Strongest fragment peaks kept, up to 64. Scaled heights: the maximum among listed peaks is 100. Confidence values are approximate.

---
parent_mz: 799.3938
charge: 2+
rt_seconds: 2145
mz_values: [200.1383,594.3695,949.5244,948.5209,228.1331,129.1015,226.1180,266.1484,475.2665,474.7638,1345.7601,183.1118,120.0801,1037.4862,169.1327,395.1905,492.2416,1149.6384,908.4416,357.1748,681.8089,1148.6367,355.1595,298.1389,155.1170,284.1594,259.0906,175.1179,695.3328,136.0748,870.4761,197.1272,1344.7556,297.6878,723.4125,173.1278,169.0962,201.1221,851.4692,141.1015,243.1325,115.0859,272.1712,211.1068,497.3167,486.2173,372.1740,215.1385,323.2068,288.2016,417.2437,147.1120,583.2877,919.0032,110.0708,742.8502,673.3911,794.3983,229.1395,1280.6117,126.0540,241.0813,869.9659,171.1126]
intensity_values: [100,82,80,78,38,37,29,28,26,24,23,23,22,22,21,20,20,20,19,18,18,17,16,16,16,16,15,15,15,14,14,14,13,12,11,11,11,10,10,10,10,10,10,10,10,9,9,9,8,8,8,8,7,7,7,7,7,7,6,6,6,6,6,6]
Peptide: LGFDKENVYDELR - 0.90
Modified residues: none
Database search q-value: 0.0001
Organism: Homo sapiens
Precursor neutral mass: 1596.773 Da
Peak labels: imm. F at 120.0801, imm. Y at 136.0748, b2+ at 171.1126, y1+ at 175.1179, y2+ at 288.2016, y3+ at 417.2437, y9++ at 583.2877, y5+ at 695.3328, y12++ at 742.8502, y6+ at 794.3983, y7+ at 908.4416, y8+ at 1037.4862, y10+ at 1280.6117

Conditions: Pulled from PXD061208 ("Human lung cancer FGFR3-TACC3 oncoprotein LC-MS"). Species sampled: Homo sapiens. RIPA lysis, anti-FLAG M2 bead immunoprecipitation, FASP trypsin digestion; nanoLC (C18, 60 min gradient) on Orbitrap Exploris 480 with FAIMS (-40/-60 V), DDA HCD, label-free. Conditions of this sample: strain: A549; material: cell lysate immunoprecipitate; extract: anti-FLAG immunoprecipitation. Digestion: trypsin. Mass spectrometer Orbitrap Exploris 480, fragmentation HCD.